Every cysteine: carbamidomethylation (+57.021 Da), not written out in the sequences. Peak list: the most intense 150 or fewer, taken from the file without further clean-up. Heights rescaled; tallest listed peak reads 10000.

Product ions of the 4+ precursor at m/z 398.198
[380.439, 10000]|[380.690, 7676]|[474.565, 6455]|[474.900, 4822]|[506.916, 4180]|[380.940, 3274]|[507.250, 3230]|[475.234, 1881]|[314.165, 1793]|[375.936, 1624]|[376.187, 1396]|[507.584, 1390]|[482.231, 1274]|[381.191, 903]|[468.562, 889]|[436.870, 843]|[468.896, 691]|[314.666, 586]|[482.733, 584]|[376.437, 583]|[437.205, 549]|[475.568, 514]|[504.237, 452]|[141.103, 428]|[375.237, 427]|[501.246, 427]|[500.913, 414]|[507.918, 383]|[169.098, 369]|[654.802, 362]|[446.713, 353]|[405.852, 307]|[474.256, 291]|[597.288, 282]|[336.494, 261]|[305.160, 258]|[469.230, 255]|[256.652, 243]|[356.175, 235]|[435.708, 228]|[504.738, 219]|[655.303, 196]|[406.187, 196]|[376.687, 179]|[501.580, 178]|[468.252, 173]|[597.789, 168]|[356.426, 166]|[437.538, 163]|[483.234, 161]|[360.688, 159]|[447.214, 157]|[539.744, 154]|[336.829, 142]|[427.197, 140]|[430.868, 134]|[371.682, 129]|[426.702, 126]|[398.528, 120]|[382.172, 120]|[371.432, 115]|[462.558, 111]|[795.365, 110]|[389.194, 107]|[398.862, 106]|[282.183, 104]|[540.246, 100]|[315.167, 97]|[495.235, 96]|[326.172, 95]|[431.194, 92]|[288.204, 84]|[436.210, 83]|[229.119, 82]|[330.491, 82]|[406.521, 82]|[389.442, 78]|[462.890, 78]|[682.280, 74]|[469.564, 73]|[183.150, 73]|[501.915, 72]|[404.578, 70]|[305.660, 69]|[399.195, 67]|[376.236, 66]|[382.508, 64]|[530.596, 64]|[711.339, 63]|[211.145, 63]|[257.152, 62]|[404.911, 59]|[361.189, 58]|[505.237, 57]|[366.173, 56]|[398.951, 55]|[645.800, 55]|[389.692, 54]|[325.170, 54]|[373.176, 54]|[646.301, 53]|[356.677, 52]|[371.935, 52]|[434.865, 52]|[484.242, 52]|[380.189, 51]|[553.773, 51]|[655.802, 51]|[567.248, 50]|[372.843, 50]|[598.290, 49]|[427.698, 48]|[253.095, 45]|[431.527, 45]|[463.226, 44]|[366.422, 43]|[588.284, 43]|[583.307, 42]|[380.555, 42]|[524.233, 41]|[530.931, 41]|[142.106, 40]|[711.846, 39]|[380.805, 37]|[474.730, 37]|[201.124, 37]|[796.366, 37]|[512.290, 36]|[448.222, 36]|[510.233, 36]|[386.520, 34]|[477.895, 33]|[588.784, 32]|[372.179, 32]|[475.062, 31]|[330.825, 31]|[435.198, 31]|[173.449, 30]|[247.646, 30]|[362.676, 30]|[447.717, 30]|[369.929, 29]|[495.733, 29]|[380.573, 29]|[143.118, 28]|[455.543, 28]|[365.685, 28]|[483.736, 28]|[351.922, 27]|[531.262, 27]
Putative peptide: APLDSVHQDDHSLR [very strong, 99%]
Modifications: none; Matched intensity: 85%; Cleavages seen: 12 of 13; Source protein: Tyrosine-protein phosphatase non-receptor type 4 (Ptpn4, Q9WU22); Position in protein: 627-640; Neutral mass: 1588.763 Da; Residues the ladder does not order: L13-R14
Fragment assignments: y13^4 (380.439), y13^4 isotope (380.690), y12^3 (474.565), y12^3 isotope (474.900), y13^3 (506.916), y13^4 2nd isotope (380.940), y13^3 isotope (507.250), y12^3 2nd isotope (475.234), y5^2 (314.165), y13^3 2nd isotope (507.584), b9^2 (482.231), y13^4 3rd isotope (381.191), y11^3 (436.870), y5^2 isotope (314.666), b9^2 isotope (482.733), y11^3 isotope (437.205), y12^3 3rd isotope (475.568), y8^2 (504.237), a2 (141.103), y3 (375.237), y13^3 3rd isotope (507.918), b2 (169.098), y11^2 (654.802), b11^3 (405.852), y10^2 (597.288), y8^3 (336.494), y5-H2O^2 (305.160), y4^2 (256.652), y12^4 (356.175), y7^2 (435.708), y8^2 isotope (504.738), y11^2 isotope (655.303), b11^3 isotope (406.187), y10^2 isotope (597.789), y12^4 isotope (356.426), y11^3 2nd isotope (437.538), b9^2 2nd isotope (483.234), b7^2 (360.688), b10^2 (539.744), y8^3 isotope (336.829), y7-NH3^2 (427.197), y6^2 (371.682), y7-H2O^2 (426.702), b3 (282.183), b10^2 isotope (540.246), y5^2 2nd isotope (315.167), y8-H2O^2 (495.235), int. PLD (326.172), y2 (288.204), y7^2 isotope (436.210), int. LD (229.119), b11^3 2nd isotope (406.521), int. PL-CO (183.150), y5-H2O^2 isotope (305.660), prec^3 (530.596), y12^2 (711.339), int. PL (211.145), y4^2 isotope (257.152), b7^2 isotope (361.189), y8^2 2nd isotope (505.237), y11-H2O^2 (645.800), y11-H2O^2 isotope (646.301), y12^4 2nd isotope (356.677), b12^3 (434.865), y9^2 (553.773), y11^2 2nd isotope (655.802), y10^2 2nd isotope (598.290), y7-NH3^2 isotope (427.698), int. DH (253.095), y10-H2O^2 (588.284), b6 (583.307), prec^3 isotope (530.931), a2 isotope (142.106), y12^2 isotope (711.846), int. SL (201.124), y4 (512.290), y10-H2O^2 isotope (588.784), b12^3 isotope (435.198), y4-H2O^2 (247.646), y6-H2O^2 (362.676), y8-H2O^2 isotope (495.733), b9^2 3rd isotope (483.736), prec^3 2nd isotope (531.262)

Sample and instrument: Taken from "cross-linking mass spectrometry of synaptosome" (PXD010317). Sample: Mus musculus. Sample details: run type: fraction series; strain: C57BL/6; material: cerebellum; extract: synaptosome fraction; treatment: DSSO cross-linking; fraction: SCX fraction 18. Protease: trypsin. For these measurements the instrument was LTQ Orbitrap Elite and fragmentation was done by CID.